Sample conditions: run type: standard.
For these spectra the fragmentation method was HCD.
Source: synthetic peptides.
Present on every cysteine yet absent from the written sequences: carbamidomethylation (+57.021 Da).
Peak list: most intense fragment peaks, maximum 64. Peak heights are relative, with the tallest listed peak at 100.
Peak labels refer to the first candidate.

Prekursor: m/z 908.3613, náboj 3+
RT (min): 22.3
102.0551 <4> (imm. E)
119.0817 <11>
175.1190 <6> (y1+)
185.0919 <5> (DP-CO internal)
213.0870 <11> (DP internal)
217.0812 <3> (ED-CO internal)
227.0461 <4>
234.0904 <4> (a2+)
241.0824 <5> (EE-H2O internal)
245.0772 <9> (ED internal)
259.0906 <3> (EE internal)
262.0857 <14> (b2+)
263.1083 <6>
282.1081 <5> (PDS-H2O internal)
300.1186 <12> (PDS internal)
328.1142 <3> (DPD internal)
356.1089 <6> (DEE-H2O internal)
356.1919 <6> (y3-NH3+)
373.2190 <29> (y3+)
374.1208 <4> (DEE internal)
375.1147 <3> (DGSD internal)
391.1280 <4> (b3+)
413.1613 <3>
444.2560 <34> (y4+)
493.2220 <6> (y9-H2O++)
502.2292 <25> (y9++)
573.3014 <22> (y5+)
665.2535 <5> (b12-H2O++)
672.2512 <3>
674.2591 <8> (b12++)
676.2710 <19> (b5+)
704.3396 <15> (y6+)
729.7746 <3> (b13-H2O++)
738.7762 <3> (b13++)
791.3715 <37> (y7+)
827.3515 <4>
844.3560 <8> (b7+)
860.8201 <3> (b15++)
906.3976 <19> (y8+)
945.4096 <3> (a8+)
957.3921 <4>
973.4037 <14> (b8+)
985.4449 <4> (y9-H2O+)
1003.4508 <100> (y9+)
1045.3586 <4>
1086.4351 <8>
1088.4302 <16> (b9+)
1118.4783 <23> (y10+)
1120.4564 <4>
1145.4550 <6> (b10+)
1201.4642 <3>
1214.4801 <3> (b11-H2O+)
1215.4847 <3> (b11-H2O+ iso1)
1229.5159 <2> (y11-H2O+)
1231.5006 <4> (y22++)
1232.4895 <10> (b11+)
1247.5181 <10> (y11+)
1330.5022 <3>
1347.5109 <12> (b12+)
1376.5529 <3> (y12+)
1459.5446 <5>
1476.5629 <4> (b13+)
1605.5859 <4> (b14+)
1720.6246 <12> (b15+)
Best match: TCEERPAEDGSDEEDPDSMEAPTR
How sure: 99%
Could also be: n/a
Modifications: only the fixed ones | Molecular formula: C105H163N31O50S2 | Monoisotopic mass: 2722.0606 Da | Order taken from the database: T1-C2, E4-R5, P6-A7, P22-T23